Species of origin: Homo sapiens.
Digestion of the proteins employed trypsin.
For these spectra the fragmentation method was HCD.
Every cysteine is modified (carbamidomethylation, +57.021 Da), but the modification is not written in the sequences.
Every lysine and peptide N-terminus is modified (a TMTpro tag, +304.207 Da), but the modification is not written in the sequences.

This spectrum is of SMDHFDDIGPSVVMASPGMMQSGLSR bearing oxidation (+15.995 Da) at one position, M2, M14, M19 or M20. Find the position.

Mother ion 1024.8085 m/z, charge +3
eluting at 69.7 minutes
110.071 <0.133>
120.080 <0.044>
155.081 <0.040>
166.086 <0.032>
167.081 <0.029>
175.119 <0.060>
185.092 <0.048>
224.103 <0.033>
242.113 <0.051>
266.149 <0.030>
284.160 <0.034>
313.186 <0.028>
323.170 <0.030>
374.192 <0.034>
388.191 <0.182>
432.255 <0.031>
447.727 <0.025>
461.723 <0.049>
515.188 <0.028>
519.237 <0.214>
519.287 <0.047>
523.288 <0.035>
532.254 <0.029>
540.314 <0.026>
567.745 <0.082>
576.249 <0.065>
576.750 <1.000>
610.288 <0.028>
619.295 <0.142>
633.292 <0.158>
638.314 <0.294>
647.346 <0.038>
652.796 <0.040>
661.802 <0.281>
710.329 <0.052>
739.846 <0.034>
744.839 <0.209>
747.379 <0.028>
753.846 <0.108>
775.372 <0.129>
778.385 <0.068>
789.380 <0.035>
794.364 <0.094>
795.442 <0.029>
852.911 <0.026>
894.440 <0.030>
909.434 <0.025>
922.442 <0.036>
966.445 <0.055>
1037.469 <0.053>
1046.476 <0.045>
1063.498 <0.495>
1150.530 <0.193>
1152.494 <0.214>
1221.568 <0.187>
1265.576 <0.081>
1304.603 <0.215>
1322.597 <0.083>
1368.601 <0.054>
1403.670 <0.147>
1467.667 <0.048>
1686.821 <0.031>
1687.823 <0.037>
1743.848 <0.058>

The peptide is SMDHFDDIGPSVVM(+15.99)ASPGMMQSGLSR, with the modification on M14. The ion evidence from y10 at 1063.498, y11 at 1150.530 and y12 at 1221.568 matches a modified M14 and not a modification on M19. Evidence: y10 at 1063.498, y11 at 1150.530 and y12 at 1221.568. Fits M14. Does not fit M20. The ions b7(2+) at 576.750, b3 at 638.314 and b9(2+) at 661.802 fit M14 and not M2.

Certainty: 99%
Peaks accounted for: 175.12 y1; 432.26 y4; 519.29 y5; 647.35 y6; 778.39 y7; 909.43 y8; 966.45 y9; 1063.50 y10; 532.25 y10(2+); 1150.53 y11; 1221.57 y12; 1368.60 y13; 1467.67 y14; 523.29 b2; 638.31 b3; 775.37 b4; 388.19 b4(2+); 922.44 b5; 461.72 b5(2+); 1037.47 b6; 519.24 b6(2+); 1152.49 b7; 576.75 b7(2+); 1265.58 b8; 633.29 b8(2+); 1322.60 b9; 661.80 b9(2+); 710.33 b10(2+); 753.85 b11(2+); 852.91 b13(2+); 1046.48 y10-NH3; 1304.60 y13-CH4SO; 1403.67 y14-CH4SO; 1743.85 y18-CH4SO; 567.75 b7-H2O(2+); 652.80 b9-H2O(2+); 744.84 b11-H2O(2+); 1686.82 b13-H2O; 747.38 a4; 894.44 a5; 155.08 int. GP; 167.08 int. PS-H2O; 185.09 int. PS; 224.10 int. GPS-H2O; 242.11 int. GPS; 266.15 int. PSV-H2O; 284.16 int. PSV; 515.19 int. DHFD; 110.07 imm. H; 120.08 imm. F; 1687.82 b13-H2O+i